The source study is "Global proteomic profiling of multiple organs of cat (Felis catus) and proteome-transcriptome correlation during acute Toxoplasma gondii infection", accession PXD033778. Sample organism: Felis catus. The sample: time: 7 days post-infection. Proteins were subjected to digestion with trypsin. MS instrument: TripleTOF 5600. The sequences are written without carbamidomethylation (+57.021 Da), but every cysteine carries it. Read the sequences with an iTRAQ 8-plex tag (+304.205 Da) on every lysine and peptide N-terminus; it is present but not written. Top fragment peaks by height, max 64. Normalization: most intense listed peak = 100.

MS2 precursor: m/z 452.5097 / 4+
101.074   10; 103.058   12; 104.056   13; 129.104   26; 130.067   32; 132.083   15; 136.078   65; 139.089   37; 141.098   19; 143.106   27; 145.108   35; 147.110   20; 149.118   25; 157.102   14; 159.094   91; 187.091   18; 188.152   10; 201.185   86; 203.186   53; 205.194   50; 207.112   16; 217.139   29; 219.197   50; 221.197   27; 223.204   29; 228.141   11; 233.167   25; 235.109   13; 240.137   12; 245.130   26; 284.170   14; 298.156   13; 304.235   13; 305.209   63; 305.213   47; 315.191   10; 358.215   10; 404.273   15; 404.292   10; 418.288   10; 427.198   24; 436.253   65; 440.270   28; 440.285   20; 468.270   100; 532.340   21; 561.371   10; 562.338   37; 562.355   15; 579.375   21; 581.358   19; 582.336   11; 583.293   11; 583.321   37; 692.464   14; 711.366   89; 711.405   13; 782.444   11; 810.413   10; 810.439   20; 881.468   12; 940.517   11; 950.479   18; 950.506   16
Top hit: YWGVASFLQK - 0.99
Mods: only the fixed ones
Elemental formula: C73[13C]14H131N19[15N]2O20
Monoisotopic mass: 1806.0290 Da
Error: -10.6 ppm
Intensity explained: 31%
Bonds covered: 6 of 9
Protein match: Retinol binding protein 4 (RBP4, M5AXY1)
Protein's organism: Felis catus
Stretches of unproven order: W2-G3, S6-F7, Q9-K10
Interpreted peaks: b_1 (468.270); W immonium (159.094); b_3 (711.366); Y immonium (136.078); cleaved tag (305.209); y_2 (579.375); b_4 (810.439); a_1 (440.285); b_6-H2O (950.506); y_2-NH3 (562.355); y_3 (692.464); b_5 (881.468); a_4 (782.444)